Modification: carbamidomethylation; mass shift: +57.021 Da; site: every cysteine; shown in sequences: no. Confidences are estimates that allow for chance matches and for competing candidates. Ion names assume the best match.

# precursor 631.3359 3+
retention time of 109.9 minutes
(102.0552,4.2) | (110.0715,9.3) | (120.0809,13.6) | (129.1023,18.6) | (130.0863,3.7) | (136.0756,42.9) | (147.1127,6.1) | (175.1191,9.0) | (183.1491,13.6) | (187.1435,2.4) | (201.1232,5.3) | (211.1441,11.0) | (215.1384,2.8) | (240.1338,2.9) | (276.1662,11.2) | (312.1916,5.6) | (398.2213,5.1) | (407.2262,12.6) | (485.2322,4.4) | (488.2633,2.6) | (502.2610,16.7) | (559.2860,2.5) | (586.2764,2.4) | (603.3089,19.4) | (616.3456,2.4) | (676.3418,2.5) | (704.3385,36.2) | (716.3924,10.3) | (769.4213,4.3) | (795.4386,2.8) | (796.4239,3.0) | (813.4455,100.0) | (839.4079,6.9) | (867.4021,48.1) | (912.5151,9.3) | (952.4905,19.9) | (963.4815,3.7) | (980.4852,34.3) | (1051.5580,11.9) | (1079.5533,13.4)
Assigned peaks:
- 175.1191: y1 +R
- 276.1662: y2 +T
- 502.2610: y4 +PE
- 603.3089: y5 +T
- 716.3924: y6 +L
- 813.4455: y7 +P
- 407.2262: y7++
- 912.5151: y8 +V
- 488.2633: b4
- 704.3385: b6 +SE
- 867.4021: b7 +Y
- 980.4852: b8 +I
- 1079.5533: b9 +V
- 485.2322: y4-NH3
- 586.2764: y5-NH3
- 795.4386: y7-H2O
- 796.4239: y7-NH3
- 398.2213: y7-H2O++
- 676.3418: a6
- 839.4079: a7
- 952.4905: a8
- 1051.5580: a9
- 183.1491: internal PL-CO
- 187.1435: internal LT-CO
- 201.1232: internal LS
- 211.1441: internal PL
- 215.1384: internal LT
- 312.1916: internal PLT
- 102.0552: immonium E
- 136.0756: immonium Y
Proposed peptide: RSMLSEYIVPLTPETR [99%]
Chemical formula: C83H138N22O26S | Mass error: -0.8 ppm | Protein's organism: Mus musculus | Measured neutral mass: 1890.986 Da | Order not fixed by the main ion series: R1-L4, S5-E6, P13-E14

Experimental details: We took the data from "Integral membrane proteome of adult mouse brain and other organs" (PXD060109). Sample from Mus musculus. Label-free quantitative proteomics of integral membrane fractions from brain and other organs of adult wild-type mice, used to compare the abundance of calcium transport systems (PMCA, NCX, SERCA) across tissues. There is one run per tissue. The sample: genotype: wild type; material: skeletal muscle; extract: integral membrane fraction (carbonate-extracted); time: adult. The enzyme used for digestion was trypsin.